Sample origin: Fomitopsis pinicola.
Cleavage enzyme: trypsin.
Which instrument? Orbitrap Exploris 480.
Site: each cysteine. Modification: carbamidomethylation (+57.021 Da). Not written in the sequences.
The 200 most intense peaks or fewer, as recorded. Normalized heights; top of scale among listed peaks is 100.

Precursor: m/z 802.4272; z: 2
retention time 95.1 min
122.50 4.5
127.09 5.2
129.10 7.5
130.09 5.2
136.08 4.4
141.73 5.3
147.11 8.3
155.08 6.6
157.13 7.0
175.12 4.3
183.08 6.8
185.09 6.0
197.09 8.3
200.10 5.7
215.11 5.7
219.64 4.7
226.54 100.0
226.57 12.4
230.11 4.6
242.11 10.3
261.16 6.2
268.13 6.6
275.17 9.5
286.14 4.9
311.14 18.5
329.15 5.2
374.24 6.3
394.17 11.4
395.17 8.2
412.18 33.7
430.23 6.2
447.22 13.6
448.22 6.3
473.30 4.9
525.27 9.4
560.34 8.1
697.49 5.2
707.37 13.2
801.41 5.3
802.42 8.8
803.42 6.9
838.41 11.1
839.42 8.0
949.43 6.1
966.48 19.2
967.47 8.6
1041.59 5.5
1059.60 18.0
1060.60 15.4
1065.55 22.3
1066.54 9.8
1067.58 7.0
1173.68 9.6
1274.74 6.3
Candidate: LAGPSLVQMFIGDGAK - good
Mods: none
Molecular formula: C72H118N18O21S
Calculated monoisotopic mass: 1602.8440 Da
Intensity explained: 26%
Bonds covered: 7 of 15
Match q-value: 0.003
Residues the ladder does not order: L1-L6, F10-I11, G12-D13, G14-A15
Fragment assignments: 129.10: y1-H2O; 130.09: y1-NH3; 147.11: y1; 157.13: a2; 242.11: internal GPS; 275.17: y3; 286.14: internal IGD; 447.22: y5; 448.22: y5 isotope; 707.37: y7; 838.41: y8; 839.42: y8 isotope; 966.48: y9; 1065.55: y10